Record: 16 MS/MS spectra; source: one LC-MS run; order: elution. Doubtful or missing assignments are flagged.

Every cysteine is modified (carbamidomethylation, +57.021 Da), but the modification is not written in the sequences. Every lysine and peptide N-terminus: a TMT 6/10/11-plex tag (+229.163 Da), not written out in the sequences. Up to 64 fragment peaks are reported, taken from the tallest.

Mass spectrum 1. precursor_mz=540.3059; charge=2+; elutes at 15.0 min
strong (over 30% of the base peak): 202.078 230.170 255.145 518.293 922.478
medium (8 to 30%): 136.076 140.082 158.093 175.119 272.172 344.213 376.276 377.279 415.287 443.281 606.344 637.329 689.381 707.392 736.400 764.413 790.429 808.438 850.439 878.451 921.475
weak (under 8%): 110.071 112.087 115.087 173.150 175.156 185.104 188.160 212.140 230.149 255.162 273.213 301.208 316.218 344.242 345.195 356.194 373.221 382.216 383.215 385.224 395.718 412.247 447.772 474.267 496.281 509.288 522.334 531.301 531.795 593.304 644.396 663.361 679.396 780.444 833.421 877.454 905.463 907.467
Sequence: NVYTTPR
Match confidence: 0.99
Could also be: none found
Explained peaks:
175.119  y1
272.172  y2
373.221  y3
474.267  y4
637.329  y5
736.400  y6
344.213  b1
443.281  b2
606.344  b3
707.392  b4
808.438  b5
158.093  y1-NH3
255.145  y2-NH3
356.194  y3-NH3
689.381  b4-H2O
790.429  b5-H2O
316.218  a1
415.287  a2
679.396  a4
780.444  a5
531.301  p-H2O^2
531.795  p-NH3^2
112.087  imm(R-NH3)
136.076  imm(Y)
230.170  tag ion

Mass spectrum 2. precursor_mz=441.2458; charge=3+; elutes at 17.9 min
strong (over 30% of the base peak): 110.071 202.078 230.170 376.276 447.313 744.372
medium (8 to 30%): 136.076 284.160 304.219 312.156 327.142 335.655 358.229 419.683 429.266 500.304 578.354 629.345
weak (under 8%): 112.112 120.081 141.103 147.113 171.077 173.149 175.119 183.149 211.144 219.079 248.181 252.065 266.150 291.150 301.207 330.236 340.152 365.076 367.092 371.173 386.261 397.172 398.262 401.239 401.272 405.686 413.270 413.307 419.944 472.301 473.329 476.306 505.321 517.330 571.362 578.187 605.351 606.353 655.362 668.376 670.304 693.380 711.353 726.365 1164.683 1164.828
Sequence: not identified

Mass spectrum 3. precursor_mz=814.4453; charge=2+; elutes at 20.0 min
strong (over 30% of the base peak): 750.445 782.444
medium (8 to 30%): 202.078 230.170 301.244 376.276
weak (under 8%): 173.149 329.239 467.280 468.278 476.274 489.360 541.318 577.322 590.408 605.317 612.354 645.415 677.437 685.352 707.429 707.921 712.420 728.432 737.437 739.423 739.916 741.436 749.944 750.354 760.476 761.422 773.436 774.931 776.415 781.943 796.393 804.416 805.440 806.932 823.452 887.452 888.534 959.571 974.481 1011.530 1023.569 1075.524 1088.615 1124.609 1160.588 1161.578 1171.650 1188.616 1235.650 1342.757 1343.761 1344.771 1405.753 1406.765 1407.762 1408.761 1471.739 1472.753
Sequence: VM(ox)EAQM(ox)STIK
Match confidence: 0.90
Could also be: none found
Explained peaks:
376.276  y1
489.360  y2
590.408  y3
677.437  y4
1023.569  y7
329.239  b1
476.274  b2
605.317  b3
804.416  b5
760.476  y5-CH4SO
888.534  y6-CH4SO
959.571  y7-CH4SO
1088.615  y8-CH4SO
1235.650  y9-CH4SO
541.318  b3-CH4SO
612.354  b4-CH4SO
887.452  b6-CH4SO
974.481  b7-CH4SO
1075.524  b8-CH4SO
1188.616  b9-CH4SO
301.244  a1
577.322  a3
776.415  a5
782.444  p-CH4SO^2
805.440  p-H2O^2
230.170  tag ion

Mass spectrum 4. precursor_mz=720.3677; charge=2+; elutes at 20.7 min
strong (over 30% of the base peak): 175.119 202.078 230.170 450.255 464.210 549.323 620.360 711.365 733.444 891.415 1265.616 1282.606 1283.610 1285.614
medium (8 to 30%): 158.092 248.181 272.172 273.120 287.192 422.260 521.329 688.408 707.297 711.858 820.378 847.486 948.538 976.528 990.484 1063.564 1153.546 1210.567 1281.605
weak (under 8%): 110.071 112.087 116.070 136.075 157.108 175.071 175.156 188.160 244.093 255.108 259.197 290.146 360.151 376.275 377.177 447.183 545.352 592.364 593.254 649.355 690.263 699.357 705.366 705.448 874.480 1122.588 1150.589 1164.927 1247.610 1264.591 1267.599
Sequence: GYVALNESSDR
Match confidence: 0.99
Could also be: none found
Explained peaks:
175.119  y1
290.146  y2
377.177  y3
464.210  y4
593.254  y5
707.297  y6
820.378  y7
891.415  y8
990.484  y9
1153.546  y10
287.192  b1
450.255  b2
549.323  b3
620.360  b4
733.444  b5
847.486  b6
976.528  b7
1063.564  b8
1150.589  b9
1265.616  b10
157.108  y1-H2O
158.092  y1-NH3
273.120  y2-NH3
360.151  y3-NH3
447.183  y4-NH3
690.263  y6-NH3
1247.610  b10-H2O
259.197  a1
422.260  a2
521.329  a3
592.364  a4
705.448  a5
948.538  a7
711.365  p-H2O^2
711.858  p-NH3^2
175.071  int. SS
244.093  int. NE
112.087  imm(R-NH3)
136.075  imm(Y)
230.170  tag ion

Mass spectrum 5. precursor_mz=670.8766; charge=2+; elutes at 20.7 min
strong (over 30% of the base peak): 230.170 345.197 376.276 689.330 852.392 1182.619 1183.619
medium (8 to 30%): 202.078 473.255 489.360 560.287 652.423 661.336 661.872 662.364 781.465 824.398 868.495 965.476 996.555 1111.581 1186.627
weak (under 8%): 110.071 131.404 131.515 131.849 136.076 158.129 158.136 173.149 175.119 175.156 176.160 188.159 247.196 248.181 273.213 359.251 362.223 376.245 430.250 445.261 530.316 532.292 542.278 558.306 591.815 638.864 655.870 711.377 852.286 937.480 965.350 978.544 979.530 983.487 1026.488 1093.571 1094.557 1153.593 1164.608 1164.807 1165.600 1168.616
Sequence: DQSEYIK
Match confidence: 0.95
Could also be: none found
Explained peaks:
376.276  y1
489.360  y2
652.423  y3
781.465  y4
868.495  y5
996.555  y6
345.197  b1
473.255  b2
560.287  b3
689.330  b4
852.392  b5
965.476  b6
359.251  y1-NH3
978.544  y6-H2O
979.530  y6-NH3
542.278  b3-H2O
445.261  a2
532.292  a3
661.336  a4
824.398  a5
937.480  a6
661.872  p-H2O^2
662.364  p-NH3^2
136.076  imm(Y)
230.170  tag ion

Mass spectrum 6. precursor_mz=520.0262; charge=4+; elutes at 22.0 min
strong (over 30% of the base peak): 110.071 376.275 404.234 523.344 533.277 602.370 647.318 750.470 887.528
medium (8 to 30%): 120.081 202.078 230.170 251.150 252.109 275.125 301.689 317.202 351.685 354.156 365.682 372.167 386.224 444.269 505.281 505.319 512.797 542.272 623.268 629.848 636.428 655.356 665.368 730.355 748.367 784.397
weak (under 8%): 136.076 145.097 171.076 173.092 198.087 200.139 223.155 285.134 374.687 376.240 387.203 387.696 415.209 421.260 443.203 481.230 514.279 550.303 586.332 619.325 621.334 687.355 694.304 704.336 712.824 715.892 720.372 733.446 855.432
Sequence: SSENTASFHHNIFK
Match confidence: 0.99
Could also be: none found
Explained peaks:
376.275  y1
523.344  y2
636.428  y3
750.470  y4
887.528  y5
444.269  y5^2
512.797  y6^2
586.332  y7^2
629.848  y8^2
665.368  y9^2
715.892  y10^2
317.202  b1
404.234  b2
533.277  b3
647.318  b4
748.367  b5
481.230  b11^3
733.446  y4-NH3
621.334  y8-NH3^2
386.224  b2-H2O
730.355  b5-H2O
712.824  b11-NH3^2
376.240  a2
505.281  a3
619.325  a4
720.372  a5
145.097  int. TA-CO
173.092  int. TA
252.109  int. HN
275.125  int. HH
285.134  int. FH
354.156  int. SFH-H2O
372.167  int. SFH
443.203  int. ASFH
110.071  imm(H)
120.081  imm(F)
230.170  tag ion

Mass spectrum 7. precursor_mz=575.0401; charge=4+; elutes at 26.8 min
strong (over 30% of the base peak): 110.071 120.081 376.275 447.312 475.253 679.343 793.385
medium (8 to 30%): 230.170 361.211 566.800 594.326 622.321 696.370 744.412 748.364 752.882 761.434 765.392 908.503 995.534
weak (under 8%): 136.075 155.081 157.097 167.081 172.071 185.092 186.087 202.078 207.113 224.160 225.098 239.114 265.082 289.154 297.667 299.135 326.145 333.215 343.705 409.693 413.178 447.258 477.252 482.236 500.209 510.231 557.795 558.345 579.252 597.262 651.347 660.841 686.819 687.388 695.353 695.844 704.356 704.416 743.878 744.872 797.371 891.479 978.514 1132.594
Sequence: MNFGNPSSTHSFGQEAK
Match confidence: 0.99
Could also be: none found
Explained peaks:
376.275  y1
447.312  y2
224.160  y2^2
704.416  y4
761.434  y5
908.503  y6
995.534  y7
1132.594  y8
566.800  y8^2
660.841  y10^2
704.356  y11^2
752.882  y12^2
361.211  b1
475.253  b2
622.321  b3
679.343  b4
793.385  b5
797.371  b13^2
558.345  y3-H2O
687.388  y4-NH3
343.705  y4-H2O^2
744.412  y5-NH3
891.479  y6-NH3
978.514  y7-NH3
557.795  y8-H2O^2
695.353  y11-H2O^2
695.844  y11-NH3^2
743.878  y12-H2O^2
333.215  a1
447.258  a2
594.326  a3
651.347  a4
765.392  a5
157.097  int. PS-CO
167.081  int. PS-H2O
172.071  int. GN
185.092  int. PS
186.087  int. GQ
225.098  int. HS
239.114  int. TH
299.135  int. NPS
326.145  int. STH
413.178  int. SSTH
510.231  int. PSSTH
597.262  int. PSSTHS
110.071  imm(H)
120.081  imm(F)
230.170  tag ion

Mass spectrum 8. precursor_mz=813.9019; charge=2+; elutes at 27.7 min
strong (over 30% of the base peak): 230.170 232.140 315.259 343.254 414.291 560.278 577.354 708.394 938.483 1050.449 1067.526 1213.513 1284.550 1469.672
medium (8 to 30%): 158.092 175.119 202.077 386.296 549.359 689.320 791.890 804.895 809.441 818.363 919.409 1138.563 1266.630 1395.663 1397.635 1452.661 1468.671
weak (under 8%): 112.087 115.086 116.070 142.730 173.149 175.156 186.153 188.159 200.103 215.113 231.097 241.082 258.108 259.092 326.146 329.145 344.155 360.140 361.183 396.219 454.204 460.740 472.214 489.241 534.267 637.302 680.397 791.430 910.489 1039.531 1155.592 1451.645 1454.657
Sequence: LAYMTEEAQEGR
Match confidence: 0.99
Could also be: none found
Explained peaks:
175.119  y1
232.140  y2
361.183  y3
489.241  y4
560.278  y5
689.320  y6
818.363  y7
919.409  y8
1050.449  y9
1213.513  y10
1284.550  y11
343.254  b1
414.291  b2
577.354  b3
708.394  b4
809.441  b5
938.483  b6
1067.526  b7
1138.563  b8
1266.630  b9
1395.663  b10
158.092  y1-NH3
215.113  y2-NH3
344.155  y3-NH3
472.214  y4-NH3
791.430  b5-H2O
315.259  a1
386.296  a2
549.359  a3
680.397  a4
910.489  a6
1039.531  a7
804.895  p-H2O^2
200.103  int. AQ
231.097  int. TE
241.082  int. EE-H2O
258.108  int. QE
259.092  int. EE
329.145  int. EAQ
360.140  int. TEE
112.087  imm(R-NH3)
230.170  tag ion

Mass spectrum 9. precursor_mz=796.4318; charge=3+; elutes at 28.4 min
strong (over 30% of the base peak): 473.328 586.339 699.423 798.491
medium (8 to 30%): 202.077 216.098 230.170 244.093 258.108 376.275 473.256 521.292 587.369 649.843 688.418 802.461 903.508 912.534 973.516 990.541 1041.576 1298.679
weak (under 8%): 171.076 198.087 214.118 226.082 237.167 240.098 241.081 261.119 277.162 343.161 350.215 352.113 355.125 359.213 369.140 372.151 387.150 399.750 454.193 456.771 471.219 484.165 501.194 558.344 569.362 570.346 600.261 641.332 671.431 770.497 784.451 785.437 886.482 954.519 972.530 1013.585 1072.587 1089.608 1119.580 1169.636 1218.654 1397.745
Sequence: ENIIVNEQEVSTNTNPK
Match confidence: 0.99
Could also be: none found
Explained peaks:
376.275  y1
473.328  y2
237.167  y2^2
587.369  y3
688.418  y4
802.461  y5
903.508  y6
990.541  y7
1089.608  y8
1218.654  y9
359.213  b1
473.256  b2
586.339  b3
699.423  b4
798.491  b5
912.534  b6
1041.576  b7
1169.636  b8
1298.679  b9
1397.745  b10
569.362  y3-H2O
570.346  y3-NH3
784.451  y5-H2O
785.437  y5-NH3
886.482  y6-NH3
972.530  y7-H2O
973.516  y7-NH3
1072.587  y8-NH3
558.344  a3
671.431  a4
770.497  a5
1013.585  a7
198.087  int. TN-H2O
214.118  int. VN
216.098  int. TN
226.082  int. NE-H2O
240.098  int. EQ-H2O
244.093  int. NE
258.108  int. EQ
343.161  int. VNE
369.140  int. EQE-H2O
372.151  int. NEQ
387.150  int. EQE
471.219  int. VNEQ
501.194  int. NEQE
230.170  tag ion

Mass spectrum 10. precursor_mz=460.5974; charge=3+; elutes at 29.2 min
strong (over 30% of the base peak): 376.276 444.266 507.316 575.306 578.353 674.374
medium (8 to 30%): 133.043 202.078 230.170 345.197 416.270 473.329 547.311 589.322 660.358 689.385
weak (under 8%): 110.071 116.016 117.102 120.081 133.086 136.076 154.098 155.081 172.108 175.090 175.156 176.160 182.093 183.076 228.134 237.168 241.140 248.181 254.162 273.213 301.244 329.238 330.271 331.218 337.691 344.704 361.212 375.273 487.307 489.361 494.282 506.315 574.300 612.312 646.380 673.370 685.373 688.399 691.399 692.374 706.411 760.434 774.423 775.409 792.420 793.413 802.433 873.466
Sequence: DVMVQAMK
Match confidence: 0.98
Could also be: none found
Explained peaks:
376.276  y1
507.316  y2
254.162  y2^2
578.353  y3
706.411  y4
345.197  b1
444.266  b2
575.306  b3
674.374  b4
802.433  b5
873.466  b6
688.399  y4-H2O
689.385  y4-NH3
416.270  a2
547.311  a3
646.380  a4
228.134  int. VQ
230.170  tag ion

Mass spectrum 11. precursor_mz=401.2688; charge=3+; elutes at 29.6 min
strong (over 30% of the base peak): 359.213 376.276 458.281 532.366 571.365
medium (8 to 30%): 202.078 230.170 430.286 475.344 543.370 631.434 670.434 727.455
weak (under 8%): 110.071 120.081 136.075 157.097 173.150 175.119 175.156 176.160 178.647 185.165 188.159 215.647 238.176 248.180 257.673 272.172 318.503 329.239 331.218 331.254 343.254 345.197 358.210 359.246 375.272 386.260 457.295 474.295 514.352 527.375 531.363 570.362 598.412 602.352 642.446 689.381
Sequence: EVLVGVK
Match confidence: 0.95
Could also be: none found
Explained peaks:
376.276  y1
475.344  y2
238.176  y2^2
532.366  y3
631.434  y4
359.213  b1
458.281  b2
571.365  b3
670.434  b4
727.455  b5
359.246  y1-NH3
514.352  y3-H2O
331.218  a1
430.286  a2
543.370  a3
157.097  int. VG
230.170  tag ion

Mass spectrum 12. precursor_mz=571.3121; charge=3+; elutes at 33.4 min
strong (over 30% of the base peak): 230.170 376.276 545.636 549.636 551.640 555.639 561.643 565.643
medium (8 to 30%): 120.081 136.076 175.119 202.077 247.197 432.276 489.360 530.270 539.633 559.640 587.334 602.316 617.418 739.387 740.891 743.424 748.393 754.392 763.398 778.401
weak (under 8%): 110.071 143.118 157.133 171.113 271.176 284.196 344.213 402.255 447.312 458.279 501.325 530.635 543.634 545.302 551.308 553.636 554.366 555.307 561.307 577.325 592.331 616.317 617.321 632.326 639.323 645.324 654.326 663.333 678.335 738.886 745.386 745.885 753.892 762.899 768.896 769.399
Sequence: unknown

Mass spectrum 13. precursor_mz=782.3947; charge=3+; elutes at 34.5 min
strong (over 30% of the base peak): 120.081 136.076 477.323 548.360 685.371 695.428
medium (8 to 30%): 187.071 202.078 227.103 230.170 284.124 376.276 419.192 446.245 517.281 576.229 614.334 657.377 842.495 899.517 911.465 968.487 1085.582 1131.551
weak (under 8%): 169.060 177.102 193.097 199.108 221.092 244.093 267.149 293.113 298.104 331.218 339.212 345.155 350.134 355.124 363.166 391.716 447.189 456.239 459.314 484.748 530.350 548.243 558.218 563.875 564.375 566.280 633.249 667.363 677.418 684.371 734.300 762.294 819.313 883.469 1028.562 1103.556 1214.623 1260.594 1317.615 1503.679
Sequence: TDAPAPEGYEGEGFFATK
Match confidence: 0.99
Could also be: none found
Explained peaks:
376.276  y1
477.323  y2
548.360  y3
695.428  y4
842.495  y5
899.517  y6
1028.562  y7
1085.582  y8
1214.623  y9
331.218  b1
446.245  b2
517.281  b3
614.334  b4
685.371  b5
911.465  b7
968.487  b8
1131.551  b9
1260.594  b10
1317.615  b11
1503.679  b13
459.314  y2-H2O
530.350  y3-H2O
677.418  y4-H2O
339.212  y4-H2O^2
667.363  b5-H2O
657.377  a5
883.469  a7
1103.556  a9
187.071  int. DA
193.097  int. GY-CO
199.108  int. PE-CO
221.092  int. GY
227.103  int. PE
244.093  int. GEG
284.124  int. DAP
293.113  int. YE
350.134  int. EGY
447.189  int. PEGY
576.229  int. PEGYE
633.249  int. PEGYEG
120.081  imm(F)
136.076  imm(Y)
230.170  tag ion

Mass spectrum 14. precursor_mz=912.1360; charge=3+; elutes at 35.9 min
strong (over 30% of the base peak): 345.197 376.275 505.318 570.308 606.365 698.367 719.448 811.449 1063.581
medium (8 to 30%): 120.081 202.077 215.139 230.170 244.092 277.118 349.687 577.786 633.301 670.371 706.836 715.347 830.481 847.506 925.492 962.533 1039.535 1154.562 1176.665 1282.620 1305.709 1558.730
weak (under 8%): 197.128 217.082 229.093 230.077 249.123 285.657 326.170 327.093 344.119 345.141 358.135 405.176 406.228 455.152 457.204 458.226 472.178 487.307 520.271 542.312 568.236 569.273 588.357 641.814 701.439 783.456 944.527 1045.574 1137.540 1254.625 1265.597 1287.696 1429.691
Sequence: DPQQLNNDQFELTDQLTEK
Match confidence: 0.99
Could also be: none found
Explained peaks:
376.275  y1
505.318  y2
606.365  y3
719.448  y4
847.506  y5
962.533  y6
1063.581  y7
1176.665  y8
1305.709  y9
345.197  b1
570.308  b3
698.367  b4
811.449  b5
925.492  b6
1039.535  b7
1154.562  b8
1282.620  b9
1429.691  b10
1558.730  b11
487.307  y2-H2O
588.357  y3-H2O
701.439  y4-H2O
830.481  y5-NH3
944.527  y6-H2O
1045.574  y7-H2O
1287.696  y9-H2O
1137.540  b8-NH3
1265.597  b9-NH3
542.312  a3
670.371  a4
783.456  a5
1254.625  a9
197.128  int. LT-H2O
215.139  int. LT
217.082  int. TD
229.093  int. NN
230.077  int. ND
244.092  int. DQ
249.123  int. FE-CO
277.118  int. FE
344.119  int. NND
345.141  int. TDQ
358.135  int. NDQ
405.176  int. QFE
457.204  int. LNND
458.226  int. LTDQ
472.178  int. NNDQ
120.081  imm(F)
230.170  tag ion

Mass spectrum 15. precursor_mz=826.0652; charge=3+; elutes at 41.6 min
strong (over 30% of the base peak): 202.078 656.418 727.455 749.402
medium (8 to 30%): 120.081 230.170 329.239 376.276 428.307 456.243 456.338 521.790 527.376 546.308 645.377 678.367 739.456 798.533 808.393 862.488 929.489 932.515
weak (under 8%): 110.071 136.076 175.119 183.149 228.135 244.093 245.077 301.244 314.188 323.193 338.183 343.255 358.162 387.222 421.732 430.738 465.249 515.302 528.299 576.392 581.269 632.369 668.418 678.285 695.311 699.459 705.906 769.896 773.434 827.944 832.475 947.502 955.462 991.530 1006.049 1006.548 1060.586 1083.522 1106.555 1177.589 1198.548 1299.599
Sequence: IGDYAIEDATDQFLNNEYR
Match confidence: 0.99
Could also be: none found
Explained peaks:
175.119  y1
338.183  y2
581.269  y4
695.311  y5
808.393  y6
955.462  y7
1083.522  y8
1198.548  y9
1299.599  y10
343.255  b1
515.302  b3
678.367  b4
749.402  b5
862.488  b6
991.530  b7
1106.555  b8
1177.589  b9
678.285  y5-NH3
358.162  int. IED
120.081  imm(F)
136.076  imm(Y)
230.170  tag ion

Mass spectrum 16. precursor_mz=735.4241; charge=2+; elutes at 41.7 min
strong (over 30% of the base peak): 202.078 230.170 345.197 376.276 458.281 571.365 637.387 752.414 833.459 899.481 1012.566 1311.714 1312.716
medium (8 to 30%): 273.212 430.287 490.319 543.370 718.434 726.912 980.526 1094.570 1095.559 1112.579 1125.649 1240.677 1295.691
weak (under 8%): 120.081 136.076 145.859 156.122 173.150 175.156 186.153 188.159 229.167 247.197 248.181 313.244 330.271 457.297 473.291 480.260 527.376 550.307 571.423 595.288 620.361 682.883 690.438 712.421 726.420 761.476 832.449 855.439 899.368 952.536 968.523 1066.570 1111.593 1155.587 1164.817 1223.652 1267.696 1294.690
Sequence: DILFDFNK
Match confidence: 0.98
Could also be: none found
Explained peaks:
376.276  y1
490.319  y2
637.387  y3
752.414  y4
899.481  y5
1012.566  y6
1125.649  y7
345.197  b1
458.281  b2
571.365  b3
718.434  b4
833.459  b5
980.526  b6
1094.570  b7
473.291  y2-NH3
620.361  y3-NH3
430.287  a2
543.370  a3
690.438  a4
952.536  a6
1066.570  a7
726.420  p-H2O^2
726.912  p-NH3^2
120.081  imm(F)
230.170  tag ion

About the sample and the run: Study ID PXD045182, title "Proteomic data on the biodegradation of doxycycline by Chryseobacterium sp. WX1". Sample species: Chryseobacterium sp. P567. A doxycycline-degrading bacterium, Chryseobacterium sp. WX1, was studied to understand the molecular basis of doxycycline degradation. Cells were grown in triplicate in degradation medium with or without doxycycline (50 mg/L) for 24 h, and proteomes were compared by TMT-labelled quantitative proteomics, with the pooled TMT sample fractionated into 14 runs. The sample: strain: WX1; material: cells; time: 24 h; medium: doxycycline degradation medium. Peptides were produced with trypsin as the protease. Recorded with HCD fragmentation (instrument: Orbitrap Exploris 480).